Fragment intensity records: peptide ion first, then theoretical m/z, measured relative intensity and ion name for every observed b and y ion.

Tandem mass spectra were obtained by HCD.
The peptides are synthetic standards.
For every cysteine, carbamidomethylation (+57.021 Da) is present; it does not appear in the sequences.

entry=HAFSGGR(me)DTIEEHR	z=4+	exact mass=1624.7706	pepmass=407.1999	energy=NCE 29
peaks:
156.593, 15 (y2(2+))
175.119, 37 (y1)
209.103, 61 (b2)
221.114, 3 (y3(2+))
285.635, 5 (y4(2+))
312.178, 61 (y2)
315.151, 4 (b9(3+))
342.177, 1 (y5(2+))
356.172, 16 (b3)
364.185, 2 (b7(2+))
421.699, 33 (b8(2+))
424.209, 5 (y11(3+))
441.220, 41 (y3)
443.204, 5 (b4)
450.215, 10 (y7(2+))
472.223, 100 (b9(2+))
473.232, 13 (y12(3+))
528.765, 24 (b10(2+))
570.263, 62 (y4)
592.294, 24 (y10(2+))
593.286, 15 (b11(2+))
635.810, 66 (y11(2+))
657.807, 5 (b12(2+))
683.347, 2 (y5)
709.345, 8 (y12(2+))

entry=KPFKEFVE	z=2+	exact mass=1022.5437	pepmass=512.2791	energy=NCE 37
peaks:
148.060, 100 (y1)
226.155, 40 (b2)
247.129, 33 (y2)
315.684, 2 (b5(2+))
326.171, 2 (y5(2+))
373.223, 86 (b3)
389.218, 19 (b6(2+))
438.753, 7 (b7(2+))
448.232, 25 (y7(2+))
501.318, 12 (b4)
523.240, 4 (y4)
630.361, 23 (b5)
651.335, 51 (y5)
777.429, 53 (b6)
798.403, 28 (y6)
876.498, 14 (b7)
895.456, 49 (y7)

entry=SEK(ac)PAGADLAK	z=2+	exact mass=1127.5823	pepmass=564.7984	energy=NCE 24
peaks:
147.113, 1 (y1)
217.082, 5 (b2)
331.234, 1 (y3)
371.708, 2 (y8(2+))
387.187, 40 (b3)
446.261, 1 (y4)
456.761, 42 (y9(2+))
521.282, 1 (y10(2+))
555.277, 1 (b5)
574.320, 4 (y6)
645.357, 3 (y7)
742.409, 100 (y8)
912.515, 9 (y9)

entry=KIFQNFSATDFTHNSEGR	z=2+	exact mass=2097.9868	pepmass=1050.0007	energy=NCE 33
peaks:
175.119, 13 (y1)
232.140, 31 (y2)
242.186, 6 (b2)
361.183, 8 (y3)
389.255, 8 (b3)
448.215, 22 (y4)
517.313, 8 (b4)
562.258, 41 (y5)
582.257, 4 (y10(2+))
617.776, 2 (y11(2+))
631.356, 5 (b5)
650.322, 2 (b11(2+))
661.292, 5 (y12(2+))
699.317, 42 (y6)
734.826, 6 (y13(2+))
778.425, 7 (b6)
791.848, 7 (y14(2+))
800.365, 32 (y7)
826.397, 3 (b14(2+))
855.877, 4 (y15(2+))
865.457, 5 (b7)
929.411, 30 (y16(2+))
936.494, 5 (b8)
947.433, 91 (y8)
962.945, 2 (b17(2+))
985.953, 4 (y17(2+))
1037.542, 3 (b9)
1062.460, 34 (y9)
1152.568, 11 (b10)
1163.508, 53 (y10)
1234.545, 51 (y11)
1321.577, 100 (y12)
1400.684, 3 (b12)
1468.645, 56 (y13)
1537.743, 3 (b13)
1582.688, 58 (y14)
1651.786, 3 (b14)
1710.747, 20 (y15)
1857.815, 14 (y16)
1924.882, 3 (b17)
1970.899, 2 (y17)

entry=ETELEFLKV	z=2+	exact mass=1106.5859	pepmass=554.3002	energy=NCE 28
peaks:
118.086, 18 (y1)
231.098, 21 (b2)
246.181, 100 (y2)
359.265, 28 (y3)
360.140, 9 (b3)
374.734, 5 (y6(2+))
439.255, 1 (y7(2+))
473.224, 7 (b4)
489.779, 3 (y8(2+))
506.334, 73 (y4)
602.267, 5 (b5)
635.376, 93 (y5)
748.460, 60 (y6)
749.335, 5 (b6)
862.419, 3 (b7)
877.503, 61 (y7)
978.551, 10 (y8)

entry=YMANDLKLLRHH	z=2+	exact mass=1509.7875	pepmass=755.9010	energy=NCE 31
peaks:
156.077, 100 (y1)
293.136, 14 (y2)
295.111, 38 (b2)
366.148, 5 (b3)
449.237, 27 (y3)
458.796, 8 (y7(2+))
480.191, 5 (b4)
516.309, 5 (y8(2+))
562.321, 24 (y4)
573.331, 22 (y9(2+))
595.218, 22 (b5)
608.849, 43 (y10(2+))
674.369, 22 (y11(2+))
675.405, 43 (y5)
678.366, 16 (b11(2+))
803.500, 38 (y6)
916.584, 30 (y7)
949.481, 5 (b8)
1031.611, 16 (y8)
1145.654, 11 (y9)
1216.691, 27 (y10)
1218.666, 11 (b10)
1355.725, 27 (b11)

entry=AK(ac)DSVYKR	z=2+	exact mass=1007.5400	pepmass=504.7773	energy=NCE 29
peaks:
175.119, 13 (y1)
242.150, 41 (b2)
303.214, 5 (y2)
357.177, 14 (b3)
384.206, 4 (y6(2+))
466.277, 14 (y3)
469.259, 36 (y7(2+))
543.277, 1 (b5)
565.346, 8 (y4)
652.378, 33 (y5)
767.405, 100 (y6)

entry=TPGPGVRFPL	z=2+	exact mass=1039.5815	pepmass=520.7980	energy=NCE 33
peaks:
199.108, 19 (b2)
229.155, 15 (y2)
256.129, 8 (b3)
333.190, 1 (b7(2+))
376.223, 3 (y3)
393.237, 73 (y7(2+))
406.724, 1 (b8(2+))
421.748, 14 (y8(2+))
455.251, 4 (b9(2+))
470.274, 68 (y9(2+))
532.324, 11 (y4)
631.393, 7 (y5)
665.373, 1 (b7)
688.414, 34 (y6)
785.467, 50 (y7)
812.441, 2 (b8)
842.488, 100 (y8)
939.541, 8 (y9)

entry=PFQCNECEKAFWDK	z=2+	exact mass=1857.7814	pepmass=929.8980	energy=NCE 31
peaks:
147.113, 33 (y1)
245.128, 76 (b2)
262.140, 85 (y2)
373.187, 85 (b3)
448.219, 99 (y3)
533.218, 13 (b4)
595.287, 67 (y4)
632.758, 16 (b10(2+))
647.261, 5 (b5)
666.325, 59 (y5)
706.292, 4 (b11(2+))
743.808, 24 (y11(2+))
776.303, 17 (b6)
794.420, 35 (y6)
799.332, 100 (b12(2+))
807.837, 45 (y12(2+))
856.845, 29 (b13(2+))
881.372, 67 (y13(2+))
923.462, 18 (y7)
1083.493, 34 (y8)
1193.471, 21 (b9)
1212.535, 25 (y9)
1264.509, 24 (b10)
1326.578, 45 (y10)
1411.577, 32 (b11)
1486.609, 56 (y11)
1597.656, 17 (b12)
1614.667, 7 (y12)

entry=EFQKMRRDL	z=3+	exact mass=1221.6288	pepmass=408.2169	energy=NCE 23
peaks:
345.689, 29 (y5(2+))
409.737, 71 (y6(2+))
473.766, 100 (y7(2+))
546.274, 57 (b8(2+))
547.300, 43 (y8(2+))

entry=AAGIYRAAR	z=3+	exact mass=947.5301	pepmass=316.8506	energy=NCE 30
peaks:
143.081, 14 (b2)
175.119, 29 (y1)
237.151, 2 (y4(2+))
246.156, 4 (y2)
317.193, 24 (y3)
318.682, 11 (y5(2+))
375.224, 7 (y6(2+))
403.735, 100 (y7(2+))
439.254, 75 (y8(2+))
632.352, 6 (b6)
636.358, 2 (y5)
703.389, 2 (b7)